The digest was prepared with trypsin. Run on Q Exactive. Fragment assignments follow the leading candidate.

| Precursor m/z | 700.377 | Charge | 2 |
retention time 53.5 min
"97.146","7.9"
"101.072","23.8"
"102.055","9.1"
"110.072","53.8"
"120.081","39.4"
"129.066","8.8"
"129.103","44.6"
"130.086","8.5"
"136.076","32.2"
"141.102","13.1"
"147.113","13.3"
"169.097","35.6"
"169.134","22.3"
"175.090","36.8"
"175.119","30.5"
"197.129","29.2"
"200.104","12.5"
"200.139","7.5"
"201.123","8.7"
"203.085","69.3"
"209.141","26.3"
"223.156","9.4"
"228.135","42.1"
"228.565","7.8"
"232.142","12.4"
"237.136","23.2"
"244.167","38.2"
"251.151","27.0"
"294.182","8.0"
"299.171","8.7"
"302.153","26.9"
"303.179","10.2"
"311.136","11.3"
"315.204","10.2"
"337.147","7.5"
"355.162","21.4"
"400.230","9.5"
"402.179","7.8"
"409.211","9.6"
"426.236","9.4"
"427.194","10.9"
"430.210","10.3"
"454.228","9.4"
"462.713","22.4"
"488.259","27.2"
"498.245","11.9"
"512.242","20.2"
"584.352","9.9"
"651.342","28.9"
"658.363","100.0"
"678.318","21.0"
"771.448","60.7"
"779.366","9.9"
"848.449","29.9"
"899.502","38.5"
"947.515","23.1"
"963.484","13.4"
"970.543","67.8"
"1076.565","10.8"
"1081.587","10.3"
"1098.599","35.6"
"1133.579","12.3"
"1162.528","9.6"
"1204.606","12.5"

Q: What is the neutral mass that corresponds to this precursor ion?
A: 1398.739 Da, from (m/z − 1.00728) × 2.

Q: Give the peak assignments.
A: [(175.12, "y1 +R"), (232.14, "y2 +G"), (303.18, "y3 +A"), (488.26, "y5 +GQ"), (658.36, "y7 +GL"), (771.45, "y8 +L"), (899.50, "y9 +Q"), (970.54, "y10 +A"), (1098.60, "y11 +Q"), (203.09, "b2 +MA"), (302.15, "b3 +V"), (430.21, "b4 +Q"), (175.09, "a2"), (228.14, "internal-GLG"), (299.17, "internal-AVQ"), (101.07, "imm Q")]

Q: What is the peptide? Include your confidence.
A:
1. MAVQAQLGLGQAGR - 99%

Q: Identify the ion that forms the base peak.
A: m/z 658.363 represents y7, namely the last 7 residues (GLGQAGR), charge 1+.